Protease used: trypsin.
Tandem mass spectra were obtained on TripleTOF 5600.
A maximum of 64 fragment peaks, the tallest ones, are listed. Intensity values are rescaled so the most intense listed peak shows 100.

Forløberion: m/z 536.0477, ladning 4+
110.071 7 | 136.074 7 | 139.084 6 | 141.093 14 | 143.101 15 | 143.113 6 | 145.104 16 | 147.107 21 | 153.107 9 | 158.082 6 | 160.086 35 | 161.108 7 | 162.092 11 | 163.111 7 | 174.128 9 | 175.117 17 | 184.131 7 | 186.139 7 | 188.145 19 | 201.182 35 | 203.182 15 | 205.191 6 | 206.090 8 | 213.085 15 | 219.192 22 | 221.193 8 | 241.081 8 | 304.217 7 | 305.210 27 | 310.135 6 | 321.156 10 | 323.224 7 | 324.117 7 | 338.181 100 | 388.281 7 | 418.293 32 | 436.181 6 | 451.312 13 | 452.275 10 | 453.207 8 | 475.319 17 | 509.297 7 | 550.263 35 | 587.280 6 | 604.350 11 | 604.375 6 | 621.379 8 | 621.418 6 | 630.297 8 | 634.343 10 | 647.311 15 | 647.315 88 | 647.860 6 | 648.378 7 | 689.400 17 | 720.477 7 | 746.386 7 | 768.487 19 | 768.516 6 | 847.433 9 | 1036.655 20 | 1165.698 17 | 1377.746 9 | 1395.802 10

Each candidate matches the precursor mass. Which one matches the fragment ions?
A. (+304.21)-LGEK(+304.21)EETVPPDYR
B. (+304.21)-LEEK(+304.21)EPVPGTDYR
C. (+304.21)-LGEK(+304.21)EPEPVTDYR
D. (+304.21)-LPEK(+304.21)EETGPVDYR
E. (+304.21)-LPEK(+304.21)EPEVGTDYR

Best fit: A
Number of matched b and y ions: 13 for A, 4 for B, 8 for C, 4 for D and 4 for E.

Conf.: very high
Matched peaks:
y1: 175.117
y2: 338.181
y3: 453.207
y4: 550.263
y5: 647.315
y6: 746.386
y7: 847.433
b1: 418.293
b2: 475.319
b3: 604.350
b4: 1036.655
b5: 1165.698
b7: 1395.802
y2-NH3: 321.156
y3-NH3: 436.181
y5-NH3: 630.297
b7-H2O++: 689.400
int(PD): 213.085
Imm-Y: 136.074
whole tag: 305.210